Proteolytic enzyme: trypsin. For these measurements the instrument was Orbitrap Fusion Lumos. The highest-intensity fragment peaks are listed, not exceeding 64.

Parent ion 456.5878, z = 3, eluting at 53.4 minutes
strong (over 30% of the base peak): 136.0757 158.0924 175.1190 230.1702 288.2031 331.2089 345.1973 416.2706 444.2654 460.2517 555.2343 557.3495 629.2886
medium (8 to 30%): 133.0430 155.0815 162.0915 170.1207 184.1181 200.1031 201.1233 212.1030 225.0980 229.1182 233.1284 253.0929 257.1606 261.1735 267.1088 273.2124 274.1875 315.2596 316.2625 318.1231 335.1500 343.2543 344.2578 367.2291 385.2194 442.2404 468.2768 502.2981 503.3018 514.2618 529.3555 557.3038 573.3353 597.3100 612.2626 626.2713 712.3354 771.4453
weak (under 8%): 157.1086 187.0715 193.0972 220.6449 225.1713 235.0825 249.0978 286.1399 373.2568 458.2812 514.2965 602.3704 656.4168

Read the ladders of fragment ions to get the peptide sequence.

Neutral mass 1366.742 Da (precursor m/z 456.5878, 3+).

Take water plus a proton (19.018) as the start and read the y series from the C-terminus:
y1 175.1190: +156.1012 = R
y2 274.1875: +99.0685 = V
y3 331.2089: +57.0214 = G
y4 460.2517: +129.0428 = E
y5 597.3100: +137.0583 = H
y6 712.3354: +115.0254 = D
MH+ minus the last y ion: 655.41 = an open gap

With a proton (1.007) as the starting point, the b ladder from the N-terminus reads:
b1 345.1973: +344.1900 = D with the terminal +229.16
b2 444.2654: +99.0681 = V
b3 557.3495: +113.0841 = L/I
b4 656.4168: +99.0673 = V
b5 771.4453: +115.0285 = D

The matched peptide reads [TMT6plex]-DVLVDHEGVR and has a calculated mass of 1366.741 Da. The ladders do not distinguish L from I.

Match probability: 99%
Fragment matches: 175.1190: y1, 444.2654: b2, 345.1973: b1, 557.3495: b3, 230.1702: cleaved tag, 158.0924: y1-NH3, 460.2517: y4, 331.2089: y3, 416.2706: a2, 771.4453: b5, 597.3100: y5, 253.0929: internal DH, 529.3555: a3, 712.3354: y6, 257.1606: y2-NH3, 225.0980: internal DH-CO, 267.1088: internal HE, 442.2404: y4-H2O, 274.1875: y2, 157.1086: y1-H2O, 187.0715: internal EG, 249.0978: internal HE-H2O, 656.4168: b4, 286.1399: internal EGV